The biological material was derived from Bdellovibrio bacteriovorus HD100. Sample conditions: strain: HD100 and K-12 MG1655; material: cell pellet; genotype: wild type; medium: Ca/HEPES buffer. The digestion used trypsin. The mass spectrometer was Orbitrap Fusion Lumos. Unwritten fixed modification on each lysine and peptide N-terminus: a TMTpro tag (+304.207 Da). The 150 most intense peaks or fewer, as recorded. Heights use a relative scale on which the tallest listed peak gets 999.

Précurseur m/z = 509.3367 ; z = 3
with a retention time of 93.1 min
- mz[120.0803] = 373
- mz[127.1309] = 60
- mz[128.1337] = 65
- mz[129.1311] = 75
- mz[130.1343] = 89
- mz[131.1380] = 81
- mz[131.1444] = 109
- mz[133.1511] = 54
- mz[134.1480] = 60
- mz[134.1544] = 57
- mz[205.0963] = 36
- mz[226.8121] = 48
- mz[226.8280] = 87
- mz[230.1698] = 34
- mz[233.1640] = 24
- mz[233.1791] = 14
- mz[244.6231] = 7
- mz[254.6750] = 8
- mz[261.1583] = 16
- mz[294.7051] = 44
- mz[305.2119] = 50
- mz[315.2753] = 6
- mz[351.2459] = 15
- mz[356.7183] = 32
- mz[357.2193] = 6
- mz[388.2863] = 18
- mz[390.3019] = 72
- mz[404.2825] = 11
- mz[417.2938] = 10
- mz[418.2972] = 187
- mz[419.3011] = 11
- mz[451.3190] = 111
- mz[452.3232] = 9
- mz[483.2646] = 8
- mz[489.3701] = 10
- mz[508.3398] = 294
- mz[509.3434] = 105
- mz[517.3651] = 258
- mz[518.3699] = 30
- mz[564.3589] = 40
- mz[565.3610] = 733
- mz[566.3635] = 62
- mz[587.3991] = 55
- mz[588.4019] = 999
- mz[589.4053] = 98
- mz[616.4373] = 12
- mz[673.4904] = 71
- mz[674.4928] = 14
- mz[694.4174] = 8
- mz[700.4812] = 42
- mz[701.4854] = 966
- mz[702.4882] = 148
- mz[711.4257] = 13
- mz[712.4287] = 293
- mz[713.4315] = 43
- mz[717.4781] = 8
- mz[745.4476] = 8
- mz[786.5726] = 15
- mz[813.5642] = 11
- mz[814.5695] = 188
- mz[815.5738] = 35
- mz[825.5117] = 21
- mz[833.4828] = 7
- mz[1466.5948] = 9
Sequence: IVALIFGGK (99%)
Modified residues: only the fixed ones
Elemental formula: C61[13C]14H126N12[15N]4O16
Mass error: -0.4 ppm
Backbone bonds with an ion: 8 of 8
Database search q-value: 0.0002
Annotation:
m/z 120.0803: imm F
m/z 127.1309: reporter
m/z 128.1337: reporter
m/z 129.1311: reporter
m/z 130.1343: reporter
m/z 131.1380: reporter
m/z 131.1444: reporter
m/z 133.1511: reporter
m/z 134.1480: reporter
m/z 134.1544: reporter
m/z 205.0963: internal FG
m/z 233.1640: internal IF-CO
m/z 254.6750: y2++
m/z 261.1583: internal IF
m/z 305.2119: intact tag
m/z 356.7183: y4++
m/z 357.2193: y4++ isotope
m/z 390.3019: a1+
m/z 418.2972: b1+
m/z 419.3011: b1+ isotope
m/z 451.3190: y1+
m/z 452.3232: y1+ isotope
m/z 489.3701: a2+
m/z 517.3651: b2+
m/z 518.3699: b2+ isotope
m/z 565.3610: y3+
m/z 566.3635: y3+ isotope
m/z 588.4019: b3+
m/z 589.4053: b3+ isotope
m/z 673.4904: a4+
m/z 674.4928: a4+ isotope
m/z 694.4174: y4-H2O+
m/z 701.4854: b4+
m/z 702.4882: b4+ isotope
m/z 712.4287: y4+
m/z 713.4315: y4+ isotope
m/z 786.5726: a5+
m/z 814.5695: b5+
m/z 815.5738: b5+ isotope
m/z 825.5117: y5+